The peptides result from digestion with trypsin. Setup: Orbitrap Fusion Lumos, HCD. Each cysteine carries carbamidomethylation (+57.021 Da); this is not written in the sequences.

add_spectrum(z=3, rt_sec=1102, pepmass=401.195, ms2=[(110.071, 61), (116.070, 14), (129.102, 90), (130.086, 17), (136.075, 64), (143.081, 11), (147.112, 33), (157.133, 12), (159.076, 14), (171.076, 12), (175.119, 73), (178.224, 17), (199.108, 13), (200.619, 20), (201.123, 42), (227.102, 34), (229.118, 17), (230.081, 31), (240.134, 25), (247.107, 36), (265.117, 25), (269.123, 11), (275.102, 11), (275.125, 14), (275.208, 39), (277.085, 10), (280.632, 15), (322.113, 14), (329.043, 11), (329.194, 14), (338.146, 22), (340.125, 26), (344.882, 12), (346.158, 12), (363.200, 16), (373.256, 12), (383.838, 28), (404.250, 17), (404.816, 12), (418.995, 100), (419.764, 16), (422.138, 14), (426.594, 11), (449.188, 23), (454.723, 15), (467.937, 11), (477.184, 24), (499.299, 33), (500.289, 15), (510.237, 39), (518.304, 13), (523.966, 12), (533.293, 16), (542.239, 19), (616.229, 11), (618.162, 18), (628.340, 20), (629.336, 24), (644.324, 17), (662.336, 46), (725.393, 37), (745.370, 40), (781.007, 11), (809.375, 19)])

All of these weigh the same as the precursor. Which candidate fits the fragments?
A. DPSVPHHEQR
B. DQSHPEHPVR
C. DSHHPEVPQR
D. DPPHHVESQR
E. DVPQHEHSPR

C fits best. Number of matched b and y ions: 1 for A, 1 for B, 8 for C, 1 for D and 1 for E.

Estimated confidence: 99%
Annotated peaks:
| m/z | ion |
|---|---|
| 175.119 | y1 |
| 200.619 | y3^2 |
| 499.299 | y4 |
| 628.340 | y5 |
| 725.393 | y6 |
| 363.200 | y6^2 |
| 340.125 | b3 |
| 477.184 | b4 |
| 322.113 | b3-18 |
| 449.188 | a4 |
| 110.071 | H immonium |